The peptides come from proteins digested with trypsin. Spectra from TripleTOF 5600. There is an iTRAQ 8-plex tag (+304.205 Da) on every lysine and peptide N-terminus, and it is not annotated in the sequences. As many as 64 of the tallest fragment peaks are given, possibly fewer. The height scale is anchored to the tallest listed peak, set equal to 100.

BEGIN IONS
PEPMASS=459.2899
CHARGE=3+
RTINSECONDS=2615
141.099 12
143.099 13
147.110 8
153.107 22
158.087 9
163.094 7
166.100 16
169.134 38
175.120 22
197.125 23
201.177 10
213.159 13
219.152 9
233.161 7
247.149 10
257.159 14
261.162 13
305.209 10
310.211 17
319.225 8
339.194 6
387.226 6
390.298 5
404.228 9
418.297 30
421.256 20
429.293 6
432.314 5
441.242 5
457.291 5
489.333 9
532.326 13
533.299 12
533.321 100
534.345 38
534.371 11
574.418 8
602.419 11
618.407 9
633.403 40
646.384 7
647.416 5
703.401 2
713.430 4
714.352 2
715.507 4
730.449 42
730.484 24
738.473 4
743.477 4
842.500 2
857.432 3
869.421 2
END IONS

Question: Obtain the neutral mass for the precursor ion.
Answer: 1374.848 Da; that is (m/z − 1.00728) times 3.

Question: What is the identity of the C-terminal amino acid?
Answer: R = arginine.

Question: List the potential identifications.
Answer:
1. LDIPVLFVR, probability 0.99

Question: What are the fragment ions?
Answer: {"175.120": "y1+", "213.159": "int VL", "257.159": "y2-NH3+", "310.211": "int IPV", "390.298": "a1+", "404.228": "y3-NH3+", "418.297": "b1+", "421.256": "y3+", "533.321": "b2+", "534.345": "y4+", "618.407": "a3+", "633.403": "y5+", "713.430": "y6-NH3+", "730.449": "y6+"}

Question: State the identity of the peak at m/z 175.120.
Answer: The signal at m/z 175.120 is annotated y1+: the last residue (R), charge 1+.